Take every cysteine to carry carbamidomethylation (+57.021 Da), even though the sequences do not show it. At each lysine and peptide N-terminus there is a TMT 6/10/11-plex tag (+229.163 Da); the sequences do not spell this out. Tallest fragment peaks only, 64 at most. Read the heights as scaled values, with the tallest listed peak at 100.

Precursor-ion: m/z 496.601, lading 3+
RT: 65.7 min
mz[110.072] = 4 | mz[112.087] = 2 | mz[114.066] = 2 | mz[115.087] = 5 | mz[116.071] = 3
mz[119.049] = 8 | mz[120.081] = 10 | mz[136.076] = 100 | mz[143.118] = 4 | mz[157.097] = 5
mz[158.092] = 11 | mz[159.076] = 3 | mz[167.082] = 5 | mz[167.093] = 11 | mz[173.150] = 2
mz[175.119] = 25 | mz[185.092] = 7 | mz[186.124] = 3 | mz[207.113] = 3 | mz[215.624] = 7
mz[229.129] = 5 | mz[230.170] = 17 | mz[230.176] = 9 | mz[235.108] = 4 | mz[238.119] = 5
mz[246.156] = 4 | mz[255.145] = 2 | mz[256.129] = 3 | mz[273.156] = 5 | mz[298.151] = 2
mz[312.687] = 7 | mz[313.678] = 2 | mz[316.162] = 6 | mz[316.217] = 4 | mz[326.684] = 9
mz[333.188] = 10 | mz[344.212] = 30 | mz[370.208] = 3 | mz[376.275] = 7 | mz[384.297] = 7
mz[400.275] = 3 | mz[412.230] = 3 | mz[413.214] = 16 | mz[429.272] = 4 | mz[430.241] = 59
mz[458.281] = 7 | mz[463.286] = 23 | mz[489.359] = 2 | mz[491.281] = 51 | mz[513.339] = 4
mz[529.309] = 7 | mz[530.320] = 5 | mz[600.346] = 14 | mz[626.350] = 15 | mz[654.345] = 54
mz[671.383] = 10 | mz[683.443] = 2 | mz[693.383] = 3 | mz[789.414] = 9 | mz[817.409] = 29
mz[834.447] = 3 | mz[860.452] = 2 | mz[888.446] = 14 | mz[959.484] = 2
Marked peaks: {"immonium R-17": 112.087, "immonium F": 120.081, "immonium Y": 136.076, "PS-28 internal": 157.097, "y1-17": 158.092, "SA internal": 159.076, "PS-18 internal": 167.082, "y1": 175.119, "PS internal": 185.092, "y4-17^2+": 207.113, "y4^2+": 215.624, "y2-17": 229.129, "tag ion": 230.170, "YA internal": 235.108, "PSA-18 internal": 238.119, "y2": 246.156, "PSA internal": 256.129, "y3-17": 316.162, "a1": 316.217, "y3": 333.188, "b1": 344.212, "y4-18": 412.230, "y4-17": 413.214, "y4": 430.241, "a2": 463.286, "b2": 491.281, "y5": 529.309, "y6": 600.346, "a3": 626.350, "b3": 654.345, "y7": 671.383, "a4": 789.414, "b4": 817.409, "y8": 834.447, "a5": 860.452, "b5": 888.446, "b6": 959.484}
Possible peptides: {"NFYYAAVPSAR": "99%"}
Modified residues: only the fixed ones; Elemental formula: C67[13C]4H103N16[15N]O18; Calculated monoisotopic mass: 1486.7772 Da; Share of listed intensity explained: 82%; Protein: Polypeptide N-acetylgalactosaminyltransferase 2 (GALNT2, Q10471); Location: 394-404; Protein's organism: Homo sapiens; Precursor neutral mass: 1486.781 Da; Order not shown by the fragments: none

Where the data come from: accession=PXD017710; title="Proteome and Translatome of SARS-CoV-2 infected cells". This sample is of Homo sapiens origin. Recorded for this sample: run type: fraction series; material: cells; fraction: 5. Proteins were cut into peptides with trypsin. MS/MS on Q Exactive HF, fragmentation by HCD.